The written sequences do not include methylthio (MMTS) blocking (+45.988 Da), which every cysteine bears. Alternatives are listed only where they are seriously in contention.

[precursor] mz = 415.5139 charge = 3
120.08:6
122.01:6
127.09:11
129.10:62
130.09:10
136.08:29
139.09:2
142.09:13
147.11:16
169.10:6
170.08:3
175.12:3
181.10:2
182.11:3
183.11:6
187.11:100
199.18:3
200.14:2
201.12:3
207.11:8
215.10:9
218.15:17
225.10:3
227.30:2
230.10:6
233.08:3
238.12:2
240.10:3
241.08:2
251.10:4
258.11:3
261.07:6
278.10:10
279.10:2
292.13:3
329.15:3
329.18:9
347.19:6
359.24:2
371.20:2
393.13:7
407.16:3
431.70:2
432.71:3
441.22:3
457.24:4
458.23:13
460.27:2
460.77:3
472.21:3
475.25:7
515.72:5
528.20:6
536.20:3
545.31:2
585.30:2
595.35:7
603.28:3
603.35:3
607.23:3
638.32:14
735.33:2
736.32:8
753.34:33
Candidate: DVCKN[+0.9840]YQEAK
Probability: 0.99
Monoisotopic mass: 1243.5213 Da; Explained intensity: 75%; Cleavages seen: 8 of 9; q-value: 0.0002
Peak labels:
- 187.11: a2+
- 129.10: y1-H2O+
- 753.34: y6+
- 136.08: Imm-Y
- 218.15: y2+
- 147.11: y1+
- 638.32: y5+
- 458.23: y4-NH3+
- 130.09: y1-NH3+
- 278.10: int. CK
- 329.18: y3-H2O+
- 215.10: b2+
- 736.32: y6-NH3+
- 475.25: y4+
- 393.13: int. CKN[+0.9840]
- 347.19: y3+
- 515.72: y8++
- 251.10: int. N[+0.9840]Y-CO
- 457.24: y4-H2O+
- 258.11: int. QE
- 441.22: y7++
- 407.16: int. N[+0.9840]YQ
- 607.23: b5+
- 536.20: int. N[+0.9840]YQE
- 201.12: y2-NH3+
- 329.15: int. QEA
- 240.10: int. QE-H2O
- 292.13: int. YQ
- 432.71: y7-NH3++
- 200.14: y2-H2O+
- 735.33: y6-H2O+
- 279.10: int. N[+0.9840]Y

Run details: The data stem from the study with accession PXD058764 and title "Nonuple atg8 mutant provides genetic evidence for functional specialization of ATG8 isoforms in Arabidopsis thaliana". Sample: Arabidopsis thaliana. Proteins were subjected to digestion with trypsin. Instrument: Orbitrap Exploris 480 (fragmentation by HCD).